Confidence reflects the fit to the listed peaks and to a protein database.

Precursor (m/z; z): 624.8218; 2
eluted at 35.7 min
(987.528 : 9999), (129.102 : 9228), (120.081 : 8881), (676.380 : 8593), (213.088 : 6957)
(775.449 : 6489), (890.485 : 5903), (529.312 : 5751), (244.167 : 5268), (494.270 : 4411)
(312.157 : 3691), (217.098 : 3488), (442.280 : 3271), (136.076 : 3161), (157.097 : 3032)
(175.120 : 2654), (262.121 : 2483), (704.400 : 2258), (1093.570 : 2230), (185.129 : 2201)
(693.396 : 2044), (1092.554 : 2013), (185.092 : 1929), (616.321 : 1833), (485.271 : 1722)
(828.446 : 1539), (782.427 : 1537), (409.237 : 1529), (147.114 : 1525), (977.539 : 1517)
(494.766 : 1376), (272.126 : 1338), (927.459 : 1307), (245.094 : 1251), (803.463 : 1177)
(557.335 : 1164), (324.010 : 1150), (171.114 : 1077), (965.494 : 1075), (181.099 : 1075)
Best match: FNPDVFSPGIR
Estimated probability: 99%
Modifications: none
Molecular formula: C58H85N15O16
Share of listed intensity explained: 59%
Bond coverage: 7 of 10
Observed mass: 1247.629 Da
Residues whose order the peaks leave open: F1-N2, P8-I10
Fragment matches:
120.081: imm. F
157.097: int. SP-CO
171.114: int. GI
175.120: y1
185.092: int. SP
213.088: int. PD
245.094: b2-NH3
262.121: b2
312.157: int. PDV
442.280: y4
494.270: y9^2+
529.312: y5
676.380: y6
775.449: y7
890.485: y8
987.528: y9

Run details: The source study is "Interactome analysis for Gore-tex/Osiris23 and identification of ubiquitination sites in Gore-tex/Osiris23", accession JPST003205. Species of origin: Drosophila melanogaster. Conditions of this sample: strain: Schneider 2 (S2) cells; material: cultured cells; medium: Sf-900II serum-free medium. Protein digestion was performed with trypsin.